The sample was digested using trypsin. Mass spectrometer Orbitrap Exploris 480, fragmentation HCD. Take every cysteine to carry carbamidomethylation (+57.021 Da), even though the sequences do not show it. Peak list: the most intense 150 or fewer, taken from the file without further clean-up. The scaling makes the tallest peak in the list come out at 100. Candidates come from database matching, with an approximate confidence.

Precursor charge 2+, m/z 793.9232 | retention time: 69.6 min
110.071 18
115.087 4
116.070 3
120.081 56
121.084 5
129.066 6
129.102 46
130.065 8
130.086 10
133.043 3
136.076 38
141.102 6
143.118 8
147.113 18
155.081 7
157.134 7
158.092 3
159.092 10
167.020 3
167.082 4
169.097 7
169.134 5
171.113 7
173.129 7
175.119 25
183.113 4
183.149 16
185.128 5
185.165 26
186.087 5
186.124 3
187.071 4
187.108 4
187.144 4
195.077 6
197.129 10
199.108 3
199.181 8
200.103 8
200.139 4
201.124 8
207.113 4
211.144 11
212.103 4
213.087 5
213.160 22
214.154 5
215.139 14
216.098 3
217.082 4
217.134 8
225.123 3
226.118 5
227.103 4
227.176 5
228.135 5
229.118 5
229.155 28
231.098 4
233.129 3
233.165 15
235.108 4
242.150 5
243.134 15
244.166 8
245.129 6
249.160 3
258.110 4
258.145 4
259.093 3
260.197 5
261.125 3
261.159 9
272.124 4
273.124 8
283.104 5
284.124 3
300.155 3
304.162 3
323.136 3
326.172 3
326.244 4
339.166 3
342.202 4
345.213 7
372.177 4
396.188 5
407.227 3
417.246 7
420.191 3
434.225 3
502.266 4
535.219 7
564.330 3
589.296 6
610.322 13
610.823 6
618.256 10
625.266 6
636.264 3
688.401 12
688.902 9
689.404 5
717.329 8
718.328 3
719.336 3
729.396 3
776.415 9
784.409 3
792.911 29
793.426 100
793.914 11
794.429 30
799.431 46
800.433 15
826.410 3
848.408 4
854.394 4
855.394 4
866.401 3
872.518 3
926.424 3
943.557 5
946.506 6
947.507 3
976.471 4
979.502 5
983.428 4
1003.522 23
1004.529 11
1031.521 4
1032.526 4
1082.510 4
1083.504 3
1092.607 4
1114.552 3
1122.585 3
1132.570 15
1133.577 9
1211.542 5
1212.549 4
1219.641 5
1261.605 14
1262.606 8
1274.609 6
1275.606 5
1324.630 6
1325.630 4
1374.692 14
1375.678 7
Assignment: VILEEGFPIGDLER
Confidence: 99%
Modified residues: none
Formula: C72H115N17O23
Precursor error: -2.1 ppm
Intensity explained: 26%
Bond coverage: 10 of 13
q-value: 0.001
Neutral mass: 1585.832 Da
Peak identities: immonium F 120.08, immonium F isotope 121.08, y1-NH3 158.09, y1 175.12, a2 185.17, b2 213.16, y2 304.16, b3 326.24, int. LEE 372.18, y3 417.25, y9 2+ 502.27, y5 589.30, y7 799.43, y7 isotope 800.43, y8 946.51, y8 isotope 947.51, y9 1003.52, y9 isotope 1004.53, y10-H2O 1114.55, y10 1132.57, y10 isotope 1133.58, y11 1261.61, y11 isotope 1262.61, y12 1374.69